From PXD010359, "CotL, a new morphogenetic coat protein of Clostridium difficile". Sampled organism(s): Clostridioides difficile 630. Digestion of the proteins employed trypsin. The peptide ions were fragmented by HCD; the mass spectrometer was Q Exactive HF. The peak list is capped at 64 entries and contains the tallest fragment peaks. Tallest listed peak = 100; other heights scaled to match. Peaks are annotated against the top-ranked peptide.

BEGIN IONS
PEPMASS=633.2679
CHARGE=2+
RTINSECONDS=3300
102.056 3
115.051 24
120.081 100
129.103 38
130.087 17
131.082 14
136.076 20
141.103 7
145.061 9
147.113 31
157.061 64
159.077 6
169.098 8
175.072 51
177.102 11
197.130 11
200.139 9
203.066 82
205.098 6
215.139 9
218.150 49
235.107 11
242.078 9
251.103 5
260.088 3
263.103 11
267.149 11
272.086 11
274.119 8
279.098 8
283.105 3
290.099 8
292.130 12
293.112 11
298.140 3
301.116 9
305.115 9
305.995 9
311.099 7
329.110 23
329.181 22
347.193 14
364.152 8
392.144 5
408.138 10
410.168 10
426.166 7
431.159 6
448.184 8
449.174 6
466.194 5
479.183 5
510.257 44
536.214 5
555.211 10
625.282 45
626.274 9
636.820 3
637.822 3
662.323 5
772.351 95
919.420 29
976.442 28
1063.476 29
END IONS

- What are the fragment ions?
  120.081 (imm. F) | 772.351 (y6) | 203.066 (b2) | 175.072 (a2) | 218.150 (y2) | 625.282 (y5) | 510.257 (y4) | 129.103 (y1-H2O) | 147.113 (y1) | 919.420 (y7) | 1063.476 (y9) | 976.442 (y8) | 329.110 (b4-H2O) | 329.181 (y3-H2O) | 136.076 (imm. Y) | 130.087 (y1-NH3) | 347.193 (y3) | 292.130 (int. SGF) | 235.107 (int. FD-CO) | 263.103 (int. FD) | 293.112 (int. YE) | 272.086 (b3-H2O) | 177.102 (int. GF-CO) | 408.138 (int. DYE) | 555.211 (int. FDYE) | 145.061 (int. SG) | 242.078 (int. DSG-H2O) | 200.139 (y2-H2O) | 274.119 (int. SGF-H2O) | 290.099 (b3) | 279.098 (int. DY) | 364.152 (int. YEA) | 426.166 (int. FDY) | 205.098 (int. GF) | 251.103 (int. DY-CO) | 260.088 (int. DSG) | 102.056 (imm. E)

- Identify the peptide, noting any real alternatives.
  SDSGFFDYEAK (99%)

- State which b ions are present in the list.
  b2 and b3.